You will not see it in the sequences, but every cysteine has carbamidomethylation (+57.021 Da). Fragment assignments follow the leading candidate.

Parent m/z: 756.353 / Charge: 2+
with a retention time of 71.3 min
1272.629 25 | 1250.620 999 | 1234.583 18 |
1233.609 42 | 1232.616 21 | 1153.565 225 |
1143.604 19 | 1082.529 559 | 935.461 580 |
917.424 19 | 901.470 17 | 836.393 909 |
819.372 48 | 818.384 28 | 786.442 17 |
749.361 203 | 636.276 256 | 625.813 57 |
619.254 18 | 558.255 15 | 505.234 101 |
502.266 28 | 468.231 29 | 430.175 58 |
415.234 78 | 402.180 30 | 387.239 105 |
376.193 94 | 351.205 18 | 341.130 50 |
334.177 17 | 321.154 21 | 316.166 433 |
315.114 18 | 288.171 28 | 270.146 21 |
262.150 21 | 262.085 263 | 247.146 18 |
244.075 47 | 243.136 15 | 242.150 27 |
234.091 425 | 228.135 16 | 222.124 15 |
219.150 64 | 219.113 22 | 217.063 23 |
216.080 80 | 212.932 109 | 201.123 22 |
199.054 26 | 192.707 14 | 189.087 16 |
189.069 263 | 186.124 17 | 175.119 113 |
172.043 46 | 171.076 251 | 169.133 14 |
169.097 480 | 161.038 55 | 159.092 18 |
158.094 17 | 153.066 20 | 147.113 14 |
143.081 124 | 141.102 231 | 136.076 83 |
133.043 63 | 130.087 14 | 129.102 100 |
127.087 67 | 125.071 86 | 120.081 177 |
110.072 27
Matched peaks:
120.08: Imm-F
133.04: a(1)
141.10: int. PA-CO
158.09: y(1)-NH3
169.10: int. PA
175.12: y(1)
201.12: int. SL
219.11: int. AF
219.15: int. FV-CO
234.09: a(2)
244.08: b(2)-H2O
247.15: int. FV
262.09: b(2)
262.15: y(2)
270.15: int. TPA
316.17: int. PAF
334.18: int. FVS
341.13: b(3)-H2O
376.19: y(3)
402.18: a(4)
415.23: int. PAFV
430.18: b(4)
468.23: y(8)++
502.27: int. PAFVS
505.23: y(4)
619.25: y(5)-NH3
625.81: y(11)++
636.28: y(5)
749.36: y(6)
818.38: y(7)-H2O
819.37: y(7)-NH3
836.39: y(7)
935.46: y(8)
1082.53: y(9)
1153.57: y(10)
1232.62: y(11)-H2O
1250.62: y(11)
Putative peptide: CTPAFVSLMENSR (0.99)
Modifications: only the fixed ones
Molecular formula: C63H102N18O21S2
Theoretical neutral mass: 1510.6908 Da
Cleavages seen: 11 of 12
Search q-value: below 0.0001
From protein: Uncharacterized protein (DPMN_113168, A0A9D4KHY8)
Protein positions: 34-46
Species: Dreissena polymorpha

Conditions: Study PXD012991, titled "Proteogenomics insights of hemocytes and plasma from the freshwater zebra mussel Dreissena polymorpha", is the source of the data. Species sampled: Dreissena polymorpha. Proteolytic enzyme: trypsin. Acquired on Q Exactive.